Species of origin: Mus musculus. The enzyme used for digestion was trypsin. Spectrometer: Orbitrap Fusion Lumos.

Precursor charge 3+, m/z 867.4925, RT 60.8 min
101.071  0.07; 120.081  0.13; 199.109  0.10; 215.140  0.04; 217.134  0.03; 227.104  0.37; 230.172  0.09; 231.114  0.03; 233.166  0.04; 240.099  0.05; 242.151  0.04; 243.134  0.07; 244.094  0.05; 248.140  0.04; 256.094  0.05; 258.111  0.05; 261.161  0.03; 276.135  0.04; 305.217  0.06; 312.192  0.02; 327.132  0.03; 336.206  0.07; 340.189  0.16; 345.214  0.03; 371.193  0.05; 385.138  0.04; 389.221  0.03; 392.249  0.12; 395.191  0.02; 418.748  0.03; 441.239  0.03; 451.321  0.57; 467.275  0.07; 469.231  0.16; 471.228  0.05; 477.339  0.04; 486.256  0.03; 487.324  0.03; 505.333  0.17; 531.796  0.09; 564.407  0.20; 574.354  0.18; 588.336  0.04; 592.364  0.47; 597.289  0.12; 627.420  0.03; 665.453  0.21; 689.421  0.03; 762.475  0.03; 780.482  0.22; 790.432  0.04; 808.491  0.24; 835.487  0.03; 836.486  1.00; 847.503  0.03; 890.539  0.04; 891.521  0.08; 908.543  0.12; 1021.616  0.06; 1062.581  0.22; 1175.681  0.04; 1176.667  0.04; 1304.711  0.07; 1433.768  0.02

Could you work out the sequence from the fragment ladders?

The neutral mass of the precursor (m/z 867.4925, 3+) is 2599.456 Da.

y series | from C-terminus | start H2O + H+ (19.018):
y1 451.321: +432.303 = K(+304.21)
y2 564.407: +113.086 = L/I
y3 665.453: +101.046 = T
y4 780.482: +115.029 = D
y5 908.543: +128.061 = Q
y6 1021.616: +113.073 = L/I
Between the last y ion and the whole peptide (MH+): 1578.85 = a gap that this step does not resolve

Take a proton (1.007) as the start and read the b series from the N-terminus:
b1 392.249: +391.242 = S with the terminal +304.21
b2 505.333: +113.084 = L/I
b3 592.364: +87.031 = S
b4 689.421: +97.057 = P
b5 836.486: +147.065 = F
b7 1062.581: +226.095 = a gap consistent with E + P
b8 1175.681: +113.100 = L/I
b9 1304.711: +129.030 = E

Between the cleavages of b 1304.711 and y 1021.616, by the precursor mass: 275.14 = a gap consistent with F + Q

The steps fix [TMTpro]-SLSPF<gap 226.095>LE<gap 275.14>LQDTLK[TMTpro], where a mass stands for residues that they leave open. Read L as L or I.

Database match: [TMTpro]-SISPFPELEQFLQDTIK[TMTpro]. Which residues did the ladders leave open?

- PE: calculated 226.095, observed 226.095
- QF: calculated 275.127, observed 275.14
Its calculated mass is 2599.439 Da, and the precursor gives 2599.456.

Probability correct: 0.99
Marked peaks:
451.321 y1
564.407 y2
665.453 y3
780.482 y4
908.543 y5
1021.616 y6
392.249 b1
505.333 b2
592.364 b3
689.421 b4
836.486 b5
1062.581 b7
1175.681 b8
1304.711 b9
762.475 y4-H2O
890.539 y5-H2O
891.521 y5-NH3
487.324 b2-H2O
574.354 b3-H2O
477.339 a2
808.491 a5
199.109 int PE-CO
215.140 int TI
227.104 int PE
233.166 int FL-CO
240.099 int EQ-H2O
242.151 int LQ
243.134 int EL
244.094 int QD
248.140 int QF-CO
258.111 int EQ
261.161 int FL
276.135 int QF
340.189 int PEL
371.193 int LEQ
389.221 int QFL
469.231 int PELE
471.228 int PFPE
597.289 int PELEQ
101.071 imm. Q
120.081 imm. F
305.217 cleaved tag